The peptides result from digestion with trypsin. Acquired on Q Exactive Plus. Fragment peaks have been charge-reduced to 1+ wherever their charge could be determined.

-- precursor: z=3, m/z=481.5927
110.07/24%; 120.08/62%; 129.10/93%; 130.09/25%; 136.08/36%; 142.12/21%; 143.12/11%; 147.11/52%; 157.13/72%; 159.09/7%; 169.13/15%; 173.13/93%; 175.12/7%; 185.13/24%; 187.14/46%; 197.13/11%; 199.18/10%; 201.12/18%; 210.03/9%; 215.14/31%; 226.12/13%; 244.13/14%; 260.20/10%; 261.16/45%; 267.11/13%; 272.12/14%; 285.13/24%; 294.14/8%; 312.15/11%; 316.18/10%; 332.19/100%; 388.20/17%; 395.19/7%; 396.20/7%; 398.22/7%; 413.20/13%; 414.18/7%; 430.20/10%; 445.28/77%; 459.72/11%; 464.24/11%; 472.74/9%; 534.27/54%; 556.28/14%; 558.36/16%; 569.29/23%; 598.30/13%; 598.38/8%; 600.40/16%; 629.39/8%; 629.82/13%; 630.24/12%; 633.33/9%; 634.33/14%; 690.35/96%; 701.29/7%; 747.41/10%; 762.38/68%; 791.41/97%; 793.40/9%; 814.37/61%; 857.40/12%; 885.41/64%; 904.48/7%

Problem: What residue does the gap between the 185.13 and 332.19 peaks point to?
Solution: The step is 147.06; phenylalanine (F) has residue mass 147.07 and matches it.

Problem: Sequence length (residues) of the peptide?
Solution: Residues: 13.

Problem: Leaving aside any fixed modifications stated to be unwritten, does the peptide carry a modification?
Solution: Negative.

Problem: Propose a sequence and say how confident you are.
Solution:
1. AIFHETDALIANK (prob. 99%)

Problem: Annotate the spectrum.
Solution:
332.19: b3
129.10: y1-H2O
445.28: y4
157.13: a2
885.41: b8
120.08: immonium F
814.37: b7
147.11: y1
261.16: y2
130.09: y1-NH3
110.07: immonium H
185.13: b2
558.36: y5
556.28: b10(2+)
244.13: y2-NH3
598.30: b5
629.82: y11(2+)
629.39: y6
414.18: internal FHE